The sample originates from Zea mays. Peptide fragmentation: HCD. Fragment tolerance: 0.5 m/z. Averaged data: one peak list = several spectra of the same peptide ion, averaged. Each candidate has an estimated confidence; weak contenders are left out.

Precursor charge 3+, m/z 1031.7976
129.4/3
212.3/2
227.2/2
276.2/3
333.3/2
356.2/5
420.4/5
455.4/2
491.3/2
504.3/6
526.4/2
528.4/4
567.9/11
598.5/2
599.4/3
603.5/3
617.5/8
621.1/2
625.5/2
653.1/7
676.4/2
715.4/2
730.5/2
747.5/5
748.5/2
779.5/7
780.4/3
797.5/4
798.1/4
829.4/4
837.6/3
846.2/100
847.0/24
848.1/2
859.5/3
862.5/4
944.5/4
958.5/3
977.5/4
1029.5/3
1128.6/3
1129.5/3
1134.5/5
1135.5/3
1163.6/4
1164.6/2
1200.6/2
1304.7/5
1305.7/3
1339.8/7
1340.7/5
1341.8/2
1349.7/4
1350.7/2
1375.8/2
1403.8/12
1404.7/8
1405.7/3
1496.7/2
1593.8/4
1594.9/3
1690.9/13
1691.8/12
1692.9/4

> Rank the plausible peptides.
M[Oxidation]KPGGYEPEEVAVPPFGEWDDANAASGEK
Posterior probability: 99%
Close rivals: n/a

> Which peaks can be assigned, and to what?
333.3,y3
356.2,b3-NH3
420.4,y4
491.3,y5
567.9,b10++
617.5,b11++
653.1,b12++
676.4,y7
730.5,y8-NH3
747.5,y8
748.5,y8 iso1
779.5,b7
780.4,b7 iso1
797.5,y15++
846.2,y16++
859.5,b8-NH3
862.5,y9
977.5,y10
1134.5,b10
1135.5,b10 iso1
1163.6,y11
1164.6,y11 iso1
1304.7,b12
1305.7,b12 iso1
1349.7,y13
1350.7,y13 iso1
1375.8,a13
1403.8,b13
1404.7,b13 iso1
1496.7,y14
1593.8,y15
1594.9,y15 iso1
1690.9,y16
1691.8,y16 iso1